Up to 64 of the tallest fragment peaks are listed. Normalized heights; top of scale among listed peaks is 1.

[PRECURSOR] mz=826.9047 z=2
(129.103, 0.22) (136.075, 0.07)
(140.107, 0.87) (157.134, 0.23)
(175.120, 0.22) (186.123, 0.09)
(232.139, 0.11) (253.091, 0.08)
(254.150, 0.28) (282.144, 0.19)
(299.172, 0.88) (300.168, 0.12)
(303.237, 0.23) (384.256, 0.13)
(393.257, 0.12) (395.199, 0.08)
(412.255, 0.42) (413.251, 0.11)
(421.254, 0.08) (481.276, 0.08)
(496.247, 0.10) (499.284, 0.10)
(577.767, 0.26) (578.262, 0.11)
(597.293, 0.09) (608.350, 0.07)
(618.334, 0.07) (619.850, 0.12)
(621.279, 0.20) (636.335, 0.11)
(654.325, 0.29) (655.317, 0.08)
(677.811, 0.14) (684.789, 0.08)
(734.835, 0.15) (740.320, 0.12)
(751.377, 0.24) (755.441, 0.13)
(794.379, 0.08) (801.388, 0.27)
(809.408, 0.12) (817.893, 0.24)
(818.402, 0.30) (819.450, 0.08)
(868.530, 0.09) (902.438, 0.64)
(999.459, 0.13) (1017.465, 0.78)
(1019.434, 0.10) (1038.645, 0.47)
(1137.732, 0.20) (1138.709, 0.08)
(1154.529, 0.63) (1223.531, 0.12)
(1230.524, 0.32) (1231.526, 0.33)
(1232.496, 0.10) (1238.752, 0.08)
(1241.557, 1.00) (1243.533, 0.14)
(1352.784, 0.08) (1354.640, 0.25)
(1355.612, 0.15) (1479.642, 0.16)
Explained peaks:
y(1)	175.120
y(2)	232.139
y(3)	395.199
y(4)	496.247
y(5)	597.293
y(6)	654.325
y(7)	801.388
y(8)	902.438
y(9)	1017.465
y(10)	1154.529
y(10)++	577.767
y(11)	1241.557
y(11)++	621.279
y(12)	1354.640
y(12)++	677.811
y(13)++	734.835
b(2)	299.172
b(3)	412.255
b(4)	499.284
b(5)	636.335
b(6)	751.377
y(9)-H2O	999.459
y(11)-H2O	1223.531
b(2)-NH3	282.144
b(4)-H2O	481.276
b(5)-H2O	618.334
a(1)	157.134
a(3)	384.256
a(5)	608.350
precursor-H2O++	817.893
precursor-NH3++	818.402
int HD	253.091
immonium Y	136.075
Shortlist:
#1 K(prop)NISHDTFGTTYGR (0.85)
Formula: C72H109N21O24
Monoisotopic mass: 1651.7954 Da
Precursor mass error: -0.4 ppm
Matched intensity: 62%
Backbone bonds with an ion: 13 of 13
Protein's organism: Homo sapiens
Residues the ladder does not order: none

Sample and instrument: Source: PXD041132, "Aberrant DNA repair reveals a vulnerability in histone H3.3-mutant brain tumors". organism=Homo sapiens. The sample: strain: U2OS; material: cells (histone gel bands from total extract). Cleavage enzyme: trypsin. Fragmentation: HCD; instrument: Q Exactive HF.